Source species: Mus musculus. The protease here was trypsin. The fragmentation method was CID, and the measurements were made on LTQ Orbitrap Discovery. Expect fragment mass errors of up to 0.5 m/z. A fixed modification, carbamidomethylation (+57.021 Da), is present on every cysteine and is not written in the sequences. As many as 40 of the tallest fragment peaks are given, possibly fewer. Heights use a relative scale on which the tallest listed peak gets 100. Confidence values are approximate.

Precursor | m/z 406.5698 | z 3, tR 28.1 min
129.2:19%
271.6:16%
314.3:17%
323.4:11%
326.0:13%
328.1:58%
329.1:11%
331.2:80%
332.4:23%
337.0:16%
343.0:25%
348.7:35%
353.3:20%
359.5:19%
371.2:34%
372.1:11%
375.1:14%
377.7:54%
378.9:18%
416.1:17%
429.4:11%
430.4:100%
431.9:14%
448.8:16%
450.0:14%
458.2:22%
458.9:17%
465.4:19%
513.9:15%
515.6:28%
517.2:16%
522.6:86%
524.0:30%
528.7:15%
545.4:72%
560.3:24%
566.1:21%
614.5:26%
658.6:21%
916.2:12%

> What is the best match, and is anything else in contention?
SSKEKLDVGVR (near certain, 99%)

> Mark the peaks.
331.2	y(3)+
430.4	y(4)+
545.4	y(5)+
658.6	y(6)+
458.2	y(8)++
566.1	y(10)++
377.7	y(10)+++
560.3	b(5)+
314.3	y(3)-NH3+
348.7	b(10)+++ or y(9)+++
522.6	y(9)++ or b(10)++

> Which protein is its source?
Ryanodine receptor 2 (Ryr2, E9Q401), residues 333 to 343.

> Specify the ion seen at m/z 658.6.
Ion: y(6)+. m/z: 658.6. Corresponds to the last 6 residues (LDVGVR), charge 1+.